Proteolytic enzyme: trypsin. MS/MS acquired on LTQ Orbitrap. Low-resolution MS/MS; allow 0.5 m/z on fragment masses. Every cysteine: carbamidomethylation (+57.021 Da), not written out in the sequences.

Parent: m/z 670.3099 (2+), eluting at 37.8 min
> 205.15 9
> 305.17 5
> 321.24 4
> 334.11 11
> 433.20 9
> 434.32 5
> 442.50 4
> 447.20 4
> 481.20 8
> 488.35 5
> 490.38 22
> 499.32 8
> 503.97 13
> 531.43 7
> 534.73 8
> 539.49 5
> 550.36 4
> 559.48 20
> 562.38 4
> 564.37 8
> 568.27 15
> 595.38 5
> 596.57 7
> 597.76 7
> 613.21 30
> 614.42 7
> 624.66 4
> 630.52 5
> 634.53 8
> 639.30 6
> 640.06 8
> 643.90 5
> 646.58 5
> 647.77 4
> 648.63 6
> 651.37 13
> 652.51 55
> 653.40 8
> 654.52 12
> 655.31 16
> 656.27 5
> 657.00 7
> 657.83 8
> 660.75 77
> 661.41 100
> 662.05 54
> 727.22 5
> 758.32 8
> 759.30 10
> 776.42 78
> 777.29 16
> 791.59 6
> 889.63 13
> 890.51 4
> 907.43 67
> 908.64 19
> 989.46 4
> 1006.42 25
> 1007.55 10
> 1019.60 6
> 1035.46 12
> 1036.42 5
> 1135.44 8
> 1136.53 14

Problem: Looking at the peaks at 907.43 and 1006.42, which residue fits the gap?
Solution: Observed 98.99, residue mass 99.07, matched to valine (V).

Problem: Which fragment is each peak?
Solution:
305.17: y3
499.32: y5
613.21: y6
776.42: y7
907.43: y8
1006.42: y9
503.97: y9²⁺
568.27: y10²⁺
205.15: b2
334.11: b3
433.20: b4
564.37: b5
727.22: b6
1035.46: b9
1136.53: b10
481.20: y5-H2O
595.38: y6-H2O
758.32: y7-H2O
759.30: y7-NH3
989.46: y9-NH3
661.41: parent-H2O²⁺
777.29: y7 13C
1007.55: y9 13C
1036.42: b9 13C

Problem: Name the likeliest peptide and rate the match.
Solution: GFEVMYNGHTGK
Match probability: 99%
Other candidates: -

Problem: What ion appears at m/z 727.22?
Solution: It is b6 at m/z 727.22: the first 6 residues (GFEVMY), charge 1+.